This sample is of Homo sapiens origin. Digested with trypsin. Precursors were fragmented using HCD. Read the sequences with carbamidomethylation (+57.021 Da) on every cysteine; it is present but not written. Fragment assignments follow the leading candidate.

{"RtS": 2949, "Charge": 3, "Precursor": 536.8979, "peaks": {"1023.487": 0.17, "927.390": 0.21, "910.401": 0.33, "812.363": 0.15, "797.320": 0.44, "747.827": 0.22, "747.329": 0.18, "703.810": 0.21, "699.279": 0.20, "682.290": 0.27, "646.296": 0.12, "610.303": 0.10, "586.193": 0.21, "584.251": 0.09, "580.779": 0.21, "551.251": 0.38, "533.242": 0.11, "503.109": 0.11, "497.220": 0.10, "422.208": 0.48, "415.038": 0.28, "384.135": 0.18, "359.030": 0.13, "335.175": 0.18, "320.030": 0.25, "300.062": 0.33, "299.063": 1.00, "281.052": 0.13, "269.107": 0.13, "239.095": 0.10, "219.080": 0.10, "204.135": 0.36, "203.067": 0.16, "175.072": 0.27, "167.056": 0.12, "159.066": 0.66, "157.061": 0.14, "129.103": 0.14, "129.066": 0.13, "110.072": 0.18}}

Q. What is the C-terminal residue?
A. Lysine, K.

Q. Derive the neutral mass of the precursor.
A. Neutral mass = 3 × (m/z − 1.00728) = 1607.672 Da.

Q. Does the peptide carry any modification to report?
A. Yes, the peptide has deamidation on N1.

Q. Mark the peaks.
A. 204.14 [y2]; 335.18 [y3]; 422.21 [y4]; 551.25 [y5]; 682.29 [y6]; 797.32 [y7]; 910.40 [y8]; 1023.49 [y9]; 580.78 [y10²⁺]; 646.30 [y11²⁺]; 703.81 [y12²⁺]; 747.33 [y13²⁺]; 203.07 [b2]; 586.19 [b5]; 699.28 [b6]; 812.36 [b7]; 927.39 [b8]; 129.10 [y1-H2O]; 533.24 [y5-H2O]; 175.07 [a2]; 219.08 [int SM]; 269.11 [int MH]; 384.14 [int DMH]; 497.22 [int DMHL]; 110.07 [imm. H]; 747.83 [y13²⁺+i]

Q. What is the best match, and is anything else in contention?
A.
* N(+0.98)SDMHLLDMESMGK, 0.99